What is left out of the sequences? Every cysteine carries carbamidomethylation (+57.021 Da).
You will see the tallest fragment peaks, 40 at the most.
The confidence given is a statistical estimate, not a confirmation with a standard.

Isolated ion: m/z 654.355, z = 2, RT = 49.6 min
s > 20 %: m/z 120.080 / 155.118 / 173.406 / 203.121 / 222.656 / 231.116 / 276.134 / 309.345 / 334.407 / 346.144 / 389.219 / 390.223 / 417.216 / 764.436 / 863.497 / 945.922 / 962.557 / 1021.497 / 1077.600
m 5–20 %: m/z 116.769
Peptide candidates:
1) VMDVVYQVNLK 90%
Theoretical neutral mass: 1306.6955 Da | Matched intensity: 50% | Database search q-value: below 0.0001 | Protein: Diacetyl reductase [(S)-acetoin forming] (budC, A0A0D8FRR9) | Species: Ferrimicrobium acidiphilum | Observed mass: 1306.695 Da | Stretches of unproven order: V1-M2, Y6-K11
Assignments: 1077.600 is y(9) | 346.144 is b(3) | 863.497 is y(7) | 764.436 is y(6) | 203.121 is a(2) | 962.557 is y(8) | 231.116 is b(2)

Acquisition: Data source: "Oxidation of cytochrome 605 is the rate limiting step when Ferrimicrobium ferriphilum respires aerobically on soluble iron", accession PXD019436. Sample from Ferrimicrobium acidiphilum DSM 19497. Conditions of this sample: strain: DSM 19497; material: cells. Proteins were subjected to digestion with trypsin. Instrument = Orbitrap Fusion; fragmentation = HCD.